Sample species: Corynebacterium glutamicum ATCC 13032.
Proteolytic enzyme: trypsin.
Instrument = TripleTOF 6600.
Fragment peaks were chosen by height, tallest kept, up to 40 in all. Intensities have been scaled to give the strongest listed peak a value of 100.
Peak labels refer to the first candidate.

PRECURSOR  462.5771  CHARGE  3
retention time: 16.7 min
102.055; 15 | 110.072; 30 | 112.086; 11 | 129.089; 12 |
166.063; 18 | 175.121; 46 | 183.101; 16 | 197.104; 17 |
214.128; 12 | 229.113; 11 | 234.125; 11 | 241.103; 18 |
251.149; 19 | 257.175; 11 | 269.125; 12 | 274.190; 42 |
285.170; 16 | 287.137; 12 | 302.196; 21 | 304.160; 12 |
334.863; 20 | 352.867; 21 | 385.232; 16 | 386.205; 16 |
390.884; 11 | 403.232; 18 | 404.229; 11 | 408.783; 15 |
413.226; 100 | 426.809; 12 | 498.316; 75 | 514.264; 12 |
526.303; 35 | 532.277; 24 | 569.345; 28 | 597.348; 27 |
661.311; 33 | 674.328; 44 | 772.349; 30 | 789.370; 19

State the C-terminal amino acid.
Arginine, written R.

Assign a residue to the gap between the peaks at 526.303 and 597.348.
Difference 71.045, in line with alanine (A) (residue mass 71.037).

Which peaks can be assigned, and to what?
175.121 (y1 +R) | 304.160 (y2 +E) | 403.232 (y3 +V) | 532.277 (y4 +E) | 661.311 (y5 +E) | 789.370 (y6 +Q) | 214.128 (b2 +GR) | 285.170 (b3 +A) | 413.226 (b4 +Q) | 526.303 (b5 +I) | 597.348 (b6 +A) | 287.137 (y2-NH3) | 386.205 (y3-NH3) | 514.264 (y4-H2O) | 772.349 (y6-NH3) | 197.104 (b2-NH3) | 257.175 (a3) | 385.232 (a4) | 498.316 (a5) | 102.055 (imm(E)) | 112.086 (imm(R-NH3))

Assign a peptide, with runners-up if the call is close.
GRAQIAQEEVER - 99%

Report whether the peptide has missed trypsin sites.
1 missed: after R2.